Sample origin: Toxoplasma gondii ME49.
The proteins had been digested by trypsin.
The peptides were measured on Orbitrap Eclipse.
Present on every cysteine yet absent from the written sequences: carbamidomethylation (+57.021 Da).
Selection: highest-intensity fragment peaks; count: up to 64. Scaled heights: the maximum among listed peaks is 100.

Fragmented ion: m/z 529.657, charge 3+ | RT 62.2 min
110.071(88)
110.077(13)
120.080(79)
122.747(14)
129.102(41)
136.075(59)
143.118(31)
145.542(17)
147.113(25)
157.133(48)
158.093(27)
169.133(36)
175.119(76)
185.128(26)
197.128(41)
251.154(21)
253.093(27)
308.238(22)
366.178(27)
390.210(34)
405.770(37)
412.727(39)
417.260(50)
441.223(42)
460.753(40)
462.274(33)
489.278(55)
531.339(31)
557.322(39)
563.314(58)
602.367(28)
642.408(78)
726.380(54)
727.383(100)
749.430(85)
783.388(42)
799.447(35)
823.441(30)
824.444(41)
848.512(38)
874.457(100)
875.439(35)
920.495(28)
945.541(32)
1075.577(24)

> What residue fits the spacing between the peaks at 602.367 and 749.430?
Observed 147.063, residue mass 147.068, matched to phenylalanine (F).

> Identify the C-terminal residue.
The residue is arginine (R).

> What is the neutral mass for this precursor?
1585.949 Da, found by subtracting 1.00728 from the m/z and multiplying the difference by 3.

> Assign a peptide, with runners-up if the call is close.
RFLPKPVFLVSGAR 0.99

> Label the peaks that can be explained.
{"749.43": "y7", "120.08": "immonium F", "642.41": "b5", "175.12": "y1", "489.28": "y5", "417.26": "b3", "390.21": "y4", "602.37": "y6", "158.09": "y1-17"}

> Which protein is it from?
Acetyl-CoA acetyltransferase (TGME49_301120, A0A125YTZ3), residues 17 to 30.

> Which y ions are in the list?
y1, y4, y5, y6 and y7.

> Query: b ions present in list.
b3 and b5.